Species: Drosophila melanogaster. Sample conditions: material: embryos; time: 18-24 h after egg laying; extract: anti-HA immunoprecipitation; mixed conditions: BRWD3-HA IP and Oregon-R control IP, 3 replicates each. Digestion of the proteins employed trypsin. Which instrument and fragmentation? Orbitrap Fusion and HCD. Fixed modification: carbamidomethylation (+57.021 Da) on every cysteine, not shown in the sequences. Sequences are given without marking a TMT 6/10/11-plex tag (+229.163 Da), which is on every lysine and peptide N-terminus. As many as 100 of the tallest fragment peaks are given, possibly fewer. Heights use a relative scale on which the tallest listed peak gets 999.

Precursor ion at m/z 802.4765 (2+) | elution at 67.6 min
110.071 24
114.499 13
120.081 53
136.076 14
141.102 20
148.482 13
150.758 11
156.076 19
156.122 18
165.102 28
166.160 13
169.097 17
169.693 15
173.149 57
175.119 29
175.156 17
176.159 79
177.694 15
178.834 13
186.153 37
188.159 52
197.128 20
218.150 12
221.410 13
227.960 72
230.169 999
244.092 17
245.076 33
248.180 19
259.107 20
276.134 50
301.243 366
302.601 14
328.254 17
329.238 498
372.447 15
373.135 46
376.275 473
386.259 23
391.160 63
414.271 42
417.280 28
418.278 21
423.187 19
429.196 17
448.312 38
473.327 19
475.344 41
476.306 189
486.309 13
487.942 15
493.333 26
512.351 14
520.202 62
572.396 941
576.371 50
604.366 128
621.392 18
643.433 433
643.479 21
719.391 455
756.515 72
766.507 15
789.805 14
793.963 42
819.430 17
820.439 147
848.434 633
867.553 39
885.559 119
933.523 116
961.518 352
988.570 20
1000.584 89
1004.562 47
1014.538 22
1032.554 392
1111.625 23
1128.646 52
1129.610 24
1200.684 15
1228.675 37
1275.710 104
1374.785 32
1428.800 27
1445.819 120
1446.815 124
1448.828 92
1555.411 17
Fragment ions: 230.169 (tag ion), 572.396 (y3), 848.434 (b5), 329.238 (b1), 376.275 (y1), 719.391 (b4), 643.433 (y4), 1032.554 (b7), 301.243 (a1), 961.518 (b6), 476.306 (b2), 820.439 (a5), 604.366 (b3), 885.559 (y6), 933.523 (a6), 1275.710 (y9), 1000.584 (y7), 756.515 (y5), 391.160 (FQD internal), 520.202 (FQDE internal), 120.081 (F immonium), 1128.646 (y8), 576.371 (a3), 276.134 (FQ internal), 1004.562 (a7), 373.135 (QDE internal), 793.963 (precursor-NH3++), 475.344 (y2), 867.553 (y6-H2O), 448.312 (a2), 1228.675 (b9), 245.076 (DE internal), 1129.610 (b8), 1111.625 (y8-NH3), 1014.538 (b7-H2O), 141.102 (AP-CO internal), 197.128 (PV internal), 429.196 (DEIA internal), 169.097 (AP internal), 244.092 (QD internal), 1200.684 (a9)
Peptide: VFQDEIAPVK, firm, 99%
Formula: C69[13C]8H124N14[15N]2O20
Mass error: -0.2 ppm
Intensity explained: 84%
Cleavages seen: 9 of 9
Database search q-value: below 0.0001
Protein: Acetyl-CoA acetyltransferase 1, isoform A (Acat1, Q9W3N9)
Order taken from the database: none